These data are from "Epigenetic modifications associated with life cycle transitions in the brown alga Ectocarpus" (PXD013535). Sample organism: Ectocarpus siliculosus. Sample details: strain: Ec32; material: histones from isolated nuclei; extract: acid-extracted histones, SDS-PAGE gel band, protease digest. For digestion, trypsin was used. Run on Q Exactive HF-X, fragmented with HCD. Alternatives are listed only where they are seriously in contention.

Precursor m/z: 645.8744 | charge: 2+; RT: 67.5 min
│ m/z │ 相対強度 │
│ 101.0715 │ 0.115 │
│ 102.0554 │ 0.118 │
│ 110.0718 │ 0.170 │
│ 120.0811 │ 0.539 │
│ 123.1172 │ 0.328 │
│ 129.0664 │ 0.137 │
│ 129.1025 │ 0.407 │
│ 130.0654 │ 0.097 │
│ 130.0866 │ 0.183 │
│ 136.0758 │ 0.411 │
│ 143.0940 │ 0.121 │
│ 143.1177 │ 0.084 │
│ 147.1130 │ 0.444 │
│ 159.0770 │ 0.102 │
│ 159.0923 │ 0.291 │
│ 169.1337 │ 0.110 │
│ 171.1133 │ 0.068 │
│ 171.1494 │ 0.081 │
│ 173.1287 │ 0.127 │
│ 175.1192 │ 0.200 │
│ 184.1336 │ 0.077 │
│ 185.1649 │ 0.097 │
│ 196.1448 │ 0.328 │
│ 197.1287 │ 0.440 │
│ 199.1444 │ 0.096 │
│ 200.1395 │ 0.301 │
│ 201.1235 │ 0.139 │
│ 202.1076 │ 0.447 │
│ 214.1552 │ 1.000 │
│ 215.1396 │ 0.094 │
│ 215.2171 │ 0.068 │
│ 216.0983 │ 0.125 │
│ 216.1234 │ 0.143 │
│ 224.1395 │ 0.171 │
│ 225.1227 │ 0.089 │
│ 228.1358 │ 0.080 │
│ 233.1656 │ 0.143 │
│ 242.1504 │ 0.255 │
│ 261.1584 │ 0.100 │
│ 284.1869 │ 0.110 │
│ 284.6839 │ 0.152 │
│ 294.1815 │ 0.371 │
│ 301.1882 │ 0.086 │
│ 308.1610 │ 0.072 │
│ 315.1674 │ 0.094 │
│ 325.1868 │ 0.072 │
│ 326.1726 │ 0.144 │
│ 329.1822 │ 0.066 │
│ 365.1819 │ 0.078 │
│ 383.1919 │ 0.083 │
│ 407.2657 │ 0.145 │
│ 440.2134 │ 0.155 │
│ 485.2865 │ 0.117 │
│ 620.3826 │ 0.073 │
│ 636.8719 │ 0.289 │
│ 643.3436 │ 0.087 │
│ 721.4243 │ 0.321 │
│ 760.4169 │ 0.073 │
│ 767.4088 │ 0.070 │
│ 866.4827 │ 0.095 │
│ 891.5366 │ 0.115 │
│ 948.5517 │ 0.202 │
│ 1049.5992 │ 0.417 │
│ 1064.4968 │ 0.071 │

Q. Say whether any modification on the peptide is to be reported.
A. Negative.

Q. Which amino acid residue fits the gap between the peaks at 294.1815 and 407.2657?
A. Observed 113.0842, residue mass 113.0841, matched to leucine or isoleucine (L/I).

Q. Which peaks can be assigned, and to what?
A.
147.1130,y1 +K
294.1815,y2 +F
407.2657,y3 +I
620.3826,y5 +NV
721.4243,y6 +T
891.5366,y8 +GI
948.5517,y9 +G
1049.5992,y10 +T
242.1504,b2 +QI
129.1025,y1-H2O
130.0866,y1-NH3
224.1395,b2-H2O
225.1227,b2-NH3
325.1868,b3-H2O
326.1726,b3-NH3
383.1919,b4-NH3
440.2134,b5-NH3
767.4088,b8-H2O
101.0715,a1
214.1552,a2
636.8719,precursor-H2O++
143.1177,internal GI-CO
159.0770,internal TG
171.1133,internal GI
197.1287,internal IT-H2O
215.1396,internal IT
216.0983,internal TN
228.1358,internal GGI
233.1656,internal IF-CO
261.1584,internal IF
315.1674,internal TNV
329.1822,internal ITN
120.0811,imm. F

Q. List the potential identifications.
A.
* QITGGITNVIFK 99%

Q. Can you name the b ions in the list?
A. b2.

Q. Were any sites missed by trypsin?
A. No.